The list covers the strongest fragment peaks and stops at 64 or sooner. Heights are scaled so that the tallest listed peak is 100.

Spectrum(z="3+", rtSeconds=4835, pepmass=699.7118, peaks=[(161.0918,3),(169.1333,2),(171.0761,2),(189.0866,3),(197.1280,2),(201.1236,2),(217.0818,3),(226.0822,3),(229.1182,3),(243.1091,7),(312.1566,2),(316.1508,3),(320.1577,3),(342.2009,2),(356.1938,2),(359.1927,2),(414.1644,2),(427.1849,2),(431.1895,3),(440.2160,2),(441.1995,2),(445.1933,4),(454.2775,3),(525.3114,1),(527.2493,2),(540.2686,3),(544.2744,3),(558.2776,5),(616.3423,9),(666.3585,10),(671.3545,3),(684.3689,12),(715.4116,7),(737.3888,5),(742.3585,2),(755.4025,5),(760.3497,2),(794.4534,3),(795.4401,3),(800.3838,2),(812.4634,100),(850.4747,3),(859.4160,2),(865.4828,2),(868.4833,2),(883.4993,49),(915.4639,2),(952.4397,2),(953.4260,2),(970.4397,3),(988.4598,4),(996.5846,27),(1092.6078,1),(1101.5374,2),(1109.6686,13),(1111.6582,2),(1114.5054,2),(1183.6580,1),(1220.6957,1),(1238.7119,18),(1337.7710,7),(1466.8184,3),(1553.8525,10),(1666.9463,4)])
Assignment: STNQLSEVELLAPVTRPDK (99%)
Modified residues: none; Intensity explained: 83%; Cleavages seen: 13 of 18; Observed mass: 2096.114 Da; Stretches of unproven order: S1-T2, N3-Q4, T15-R16, P17-K19
Fragment ions: 812.4634 y7; 883.4993 y8; 996.5846 y9; 1238.7119 y11; 1109.6686 y10; 1553.8525 y14; 666.3585 internal PVTRPD; 616.3423 y5; 1337.7710 y12; 243.1091 internal NQ; 715.4116 y6; 988.4598 b9; 445.1933 internal SEVE; 1666.9463 y15; 189.0866 b2; 431.1895 b4; 161.0918 a2; 217.0818 internal SE; 795.4401 y7-NH3; 970.4397 b9-H2O; 454.2775 internal PVTR; 544.2744 b5; 229.1182 internal EV; 316.1508 internal SEV; 794.4534 y7-H2O; 1466.8184 y13; 169.1333 internal PV-CO; 356.1938 internal NQL; 859.4160 b8; 865.4828 y8-H2O; 359.1927 y3; 342.2009 internal VEL; 171.0761 b2-H2O; 1101.5374 b10; 197.1280 internal PV; 527.2493 b5-NH3; 760.3497 b7; 201.1236 internal LS; 414.1644 b4-NH3; 1220.6957 y11-H2O

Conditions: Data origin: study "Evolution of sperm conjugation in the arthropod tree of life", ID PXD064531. Sample conditions: organism: Cuerna striata; material: spermatostyles (pooled from several males); extract: SDS-PAGE gel slice, in-gel tryptic digest; fraction: gel slice 4. Digestion enzyme: trypsin. The measurements were made on Orbitrap Fusion Lumos.